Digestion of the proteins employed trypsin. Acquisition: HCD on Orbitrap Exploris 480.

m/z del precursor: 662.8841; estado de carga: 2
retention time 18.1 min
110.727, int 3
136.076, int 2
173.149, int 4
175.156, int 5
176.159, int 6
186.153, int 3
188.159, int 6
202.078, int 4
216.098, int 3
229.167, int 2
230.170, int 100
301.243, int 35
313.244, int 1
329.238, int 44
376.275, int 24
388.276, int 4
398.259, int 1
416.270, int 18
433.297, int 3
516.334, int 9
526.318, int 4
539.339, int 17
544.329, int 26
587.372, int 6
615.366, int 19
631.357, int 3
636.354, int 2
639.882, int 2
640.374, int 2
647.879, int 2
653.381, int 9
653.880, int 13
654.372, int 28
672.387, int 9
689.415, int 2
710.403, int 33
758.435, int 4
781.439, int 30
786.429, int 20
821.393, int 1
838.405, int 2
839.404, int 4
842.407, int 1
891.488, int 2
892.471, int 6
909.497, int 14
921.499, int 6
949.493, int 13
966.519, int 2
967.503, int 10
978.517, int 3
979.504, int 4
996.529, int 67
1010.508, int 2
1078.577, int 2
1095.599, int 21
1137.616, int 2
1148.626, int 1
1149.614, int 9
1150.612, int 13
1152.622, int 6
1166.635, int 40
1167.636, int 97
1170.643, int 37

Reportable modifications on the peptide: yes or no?
Yes. On the peptide: a TMT 6/10/11-plex tag on the N-terminus and a TMT 6/10/11-plex tag on K8.

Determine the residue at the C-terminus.
Residue: lysine (K).

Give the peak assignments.
230.170 intact tag, 996.529 y(7), 329.238 b(1), 301.243 a(1), 710.403 y(4), 781.439 y(5), 654.372 p-NH3²⁺, 544.329 b(3), 376.275 y(1), 786.429 b(6), 615.366 b(4), 416.270 b(2), 539.339 y(2), 909.497 y(6), 949.493 b(7), 653.880 p-H2O²⁺, 653.381 y(3), 516.334 a(3), 672.387 b(5), 921.499 a(7), 587.372 a(4), 892.471 y(6)-NH3, 758.435 a(6), 979.504 y(7)-NH3, 526.318 b(3)-H2O, 388.276 a(2), 978.517 y(7)-H2O, 216.098 internal-SQ, 636.354 y(3)-NH3, 136.076 Y immonium, 398.259 b(2)-H2O

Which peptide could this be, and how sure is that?
#1 (tmt)-VSQAGNYK(tmt), probability 0.99

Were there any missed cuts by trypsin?
None present.

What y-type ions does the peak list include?
y1, y2, y3, y4, y5, y6 and y7.

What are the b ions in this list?
b1, b2, b3, b4, b5, b6 and b7.

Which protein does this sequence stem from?
SusE outer membrane protein domain-containing protein (EU348_09375, A0A411DLY6, Chryseobacterium indologenes), residues 347 to 354.